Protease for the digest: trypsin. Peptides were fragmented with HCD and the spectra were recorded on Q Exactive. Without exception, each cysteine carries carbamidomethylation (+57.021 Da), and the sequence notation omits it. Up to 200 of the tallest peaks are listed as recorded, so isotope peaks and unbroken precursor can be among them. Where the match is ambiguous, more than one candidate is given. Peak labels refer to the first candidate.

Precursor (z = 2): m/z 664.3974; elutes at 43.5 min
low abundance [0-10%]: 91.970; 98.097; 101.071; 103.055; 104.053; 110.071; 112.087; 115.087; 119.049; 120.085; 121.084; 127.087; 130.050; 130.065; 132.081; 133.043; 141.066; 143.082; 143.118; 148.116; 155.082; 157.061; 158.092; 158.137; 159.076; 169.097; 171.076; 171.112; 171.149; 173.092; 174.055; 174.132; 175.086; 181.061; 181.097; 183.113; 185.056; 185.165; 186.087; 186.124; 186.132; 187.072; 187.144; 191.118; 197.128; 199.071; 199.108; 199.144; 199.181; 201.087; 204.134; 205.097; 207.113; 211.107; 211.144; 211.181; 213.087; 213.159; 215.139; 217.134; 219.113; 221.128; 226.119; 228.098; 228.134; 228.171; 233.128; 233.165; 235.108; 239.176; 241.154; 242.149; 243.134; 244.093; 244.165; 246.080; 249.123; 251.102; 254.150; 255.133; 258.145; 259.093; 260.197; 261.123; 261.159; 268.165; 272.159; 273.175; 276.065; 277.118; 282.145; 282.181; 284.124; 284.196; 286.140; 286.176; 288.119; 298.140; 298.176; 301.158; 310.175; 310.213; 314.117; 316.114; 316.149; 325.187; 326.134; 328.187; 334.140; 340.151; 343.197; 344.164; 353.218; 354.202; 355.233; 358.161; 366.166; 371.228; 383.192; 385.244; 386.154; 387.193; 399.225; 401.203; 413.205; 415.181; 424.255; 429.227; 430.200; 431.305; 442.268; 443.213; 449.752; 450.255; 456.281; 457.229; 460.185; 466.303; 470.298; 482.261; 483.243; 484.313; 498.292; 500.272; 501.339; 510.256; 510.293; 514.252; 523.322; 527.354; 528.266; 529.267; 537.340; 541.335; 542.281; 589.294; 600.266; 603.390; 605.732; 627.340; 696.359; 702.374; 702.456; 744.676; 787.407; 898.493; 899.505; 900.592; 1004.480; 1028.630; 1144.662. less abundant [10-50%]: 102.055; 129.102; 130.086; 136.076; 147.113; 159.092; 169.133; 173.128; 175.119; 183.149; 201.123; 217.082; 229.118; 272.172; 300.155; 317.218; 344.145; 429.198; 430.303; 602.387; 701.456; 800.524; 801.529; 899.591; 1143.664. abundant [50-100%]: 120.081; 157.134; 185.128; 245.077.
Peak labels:
| m/z | ion |
|---|---|
| 102.055 | imm. E |
| 129.102 | y1-H2O |
| 130.086 | y1-NH3 |
| 147.113 | y1 |
| 148.116 | y1 M+1 |
| 157.134 | a2 |
| 158.137 | a2 M+1 |
| 185.128 | b2 |
| 242.149 | int(ALG) |
| 260.197 | y2 |
| 268.165 | int(TAL-H2O) |
| 272.159 | a3 |
| 282.145 | b3-H2O |
| 284.196 | int(LGI) |
| 286.176 | int(TAL) |
| 300.155 | b3 |
| 301.158 | b3 M+1 |
| 310.175 | int(EVV-H2O) |
| 317.218 | y3 |
| 326.134 | int(N(+0.98)EV-H2O) |
| 328.187 | int(EVV) |
| 340.151 | int(LN(+0.98)E-H2O) |
| 343.197 | int(TALG) |
| 344.145 | int(N(+0.98)EV) |
| 355.233 | int(ALGI) |
| 358.161 | int(LN(+0.98)E) |
| 371.228 | int(VVTA) |
| 385.244 | int(VTAL) |
| 401.203 | a4 |
| 429.198 | b4 |
| 430.200 | b4 M+1 |
| 430.303 | y4 |
| 431.305 | y4 M+1 |
| 443.213 | int(N(+0.98)EVV) |
| 457.229 | int(LN(+0.98)EV) |
| 484.313 | y5-NH3 |
| 500.272 | a5 |
| 501.339 | y5 |
| 510.256 | b5-H2O |
| 528.266 | b5 |
| 529.267 | b5 M+1 |
| 602.387 | y6 |
| 603.390 | y6 M+1 |
| 627.340 | b6 |
| 701.456 | y7 |
| 702.456 | y7 M+1 |
| 800.524 | y8 |
| 801.529 | y8 M+1 |
| 898.493 | b9 |
| 899.591 | y9 |
| 900.592 | y9 M+1 |
| 1028.630 | y10 |
| 1143.664 | y11 |
| 1144.662 | y11 M+1 |
Call: ALN(+0.98)EVVVTALGIK
Confidence: very strong
Formula: C60H106N14O19 | Calculated monoisotopic mass: 1326.7759 Da | Precursor mass error: +3.3 ppm | Intensity explained: 46% | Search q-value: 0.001 | Observed mass: 1326.780 Da